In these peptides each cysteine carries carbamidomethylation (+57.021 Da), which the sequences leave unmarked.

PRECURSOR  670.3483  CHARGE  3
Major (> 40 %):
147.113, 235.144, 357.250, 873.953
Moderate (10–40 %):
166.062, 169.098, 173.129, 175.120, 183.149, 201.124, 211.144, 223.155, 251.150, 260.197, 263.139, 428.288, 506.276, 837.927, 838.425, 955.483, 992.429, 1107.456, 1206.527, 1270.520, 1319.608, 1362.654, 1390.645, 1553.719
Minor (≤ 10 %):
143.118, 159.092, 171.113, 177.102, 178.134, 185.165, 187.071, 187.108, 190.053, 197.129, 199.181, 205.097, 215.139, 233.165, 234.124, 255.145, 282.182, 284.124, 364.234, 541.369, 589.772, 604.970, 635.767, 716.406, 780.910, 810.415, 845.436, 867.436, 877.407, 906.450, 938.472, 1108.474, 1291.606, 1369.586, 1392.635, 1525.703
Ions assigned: 147.113 (y1+), 260.197 (y2+), 357.250 (y3+), 428.288 (y4+), 541.369 (y5+), 716.406 (y12++), 780.910 (y13++), 845.436 (y14++), 873.953 (y15++), 955.483 (y16++), 263.139 (b2+), 1369.586 (b11+), 235.144 (a2+), 169.098 (int. AP), 183.149 (int. PL-CO), 187.071 (int. GE), 211.144 (int. PL), 282.182 (int. IAP)
Proposed peptide: VYGEEYRLEDDVIAPLK
Assignment confidence: 0.99
Modified residues: none | Chemical formula: C91H141N21O30 | Calculated mass: 2008.0153 Da | Precursor mass error: +3.9 ppm | From protein: Mediator of RNA polymerase II transcription subunit 7 (let-49, Q95Q17)

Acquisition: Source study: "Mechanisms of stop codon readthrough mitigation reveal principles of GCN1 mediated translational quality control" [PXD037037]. Organisms in this study: Caenorhabditis elegans and Homo sapiens. Peptides were generated by digestion with trypsin. Mass spectrometer: Q Exactive HF. Fragmentation method: HCD.